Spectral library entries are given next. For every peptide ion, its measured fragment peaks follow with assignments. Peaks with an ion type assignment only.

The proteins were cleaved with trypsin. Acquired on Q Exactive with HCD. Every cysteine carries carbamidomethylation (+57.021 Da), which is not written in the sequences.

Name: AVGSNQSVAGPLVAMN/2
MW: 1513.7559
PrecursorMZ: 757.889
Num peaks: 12
133.061 999 y1
143.118 210 a2
171.113 222 b2
228.135 253 b3
264.102 590 y2
335.139 206 y3
557.269 190 b6
725.356 208 b8-18
743.365 179 b8
814.406 173 b9
871.428 369 b10
1081.565 526 b12
Match confidence: confident